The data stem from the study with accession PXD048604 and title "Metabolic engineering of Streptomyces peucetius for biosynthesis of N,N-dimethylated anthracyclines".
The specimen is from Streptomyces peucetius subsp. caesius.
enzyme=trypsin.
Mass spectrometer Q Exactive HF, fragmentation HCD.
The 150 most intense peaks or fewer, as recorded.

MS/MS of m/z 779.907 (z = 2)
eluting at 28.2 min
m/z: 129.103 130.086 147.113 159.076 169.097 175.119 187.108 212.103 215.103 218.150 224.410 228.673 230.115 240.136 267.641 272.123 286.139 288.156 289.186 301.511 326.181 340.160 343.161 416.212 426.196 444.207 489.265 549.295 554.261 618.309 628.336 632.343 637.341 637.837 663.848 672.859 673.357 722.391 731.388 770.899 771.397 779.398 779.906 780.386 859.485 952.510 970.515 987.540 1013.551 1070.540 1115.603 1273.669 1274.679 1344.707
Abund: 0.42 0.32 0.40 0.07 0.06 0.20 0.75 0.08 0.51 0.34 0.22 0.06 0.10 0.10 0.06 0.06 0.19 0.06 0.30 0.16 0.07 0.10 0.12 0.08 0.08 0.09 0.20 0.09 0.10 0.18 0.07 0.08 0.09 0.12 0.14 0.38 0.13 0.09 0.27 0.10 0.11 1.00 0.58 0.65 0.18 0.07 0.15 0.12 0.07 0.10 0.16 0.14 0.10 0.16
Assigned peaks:
147.113	y1
218.150	y2
289.186	y3
489.265	y5
618.309	y6
731.388	y7
859.485	y8
987.540	y9
1115.603	y10
1273.669	y12
637.341	y12++
1344.707	y13
672.859	y13++
722.391	y14++
215.103	b2
286.139	b3
343.161	b4
444.207	b5
1070.540	b10
129.103	y1-H2O
130.086	y1-NH3
970.515	y9-NH3
549.295	y10-H2O++
628.336	y12-H2O++
663.848	y13-H2O++
426.196	b5-H2O
554.261	b6-H2O
187.108	a2
416.212	a5
770.899	precursor-H2O++
771.397	precursor-NH3++
779.906	precursor++
159.076	GT internal
212.103	TQ-H2O internal
230.115	TQ internal
272.123	AEA internal
637.837	y12++ 13C
673.357	y13++ 13C
1274.679	y12 13C
Suggested sequence: DVAGTQQKLEAEAAK [high, 99%]
Chemical formula: C65H111N19O25
Calculated mass: 1557.7999 Da
Backbone bonds with an ion: 13 of 14
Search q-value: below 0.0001
Source protein: ABC transporter substrate-binding protein (OGH68_13550, A0ABY6I6D0)
Protein's organism: Streptomyces peucetius
Observed mass: 1557.799 Da
Order taken from the database: A11-E12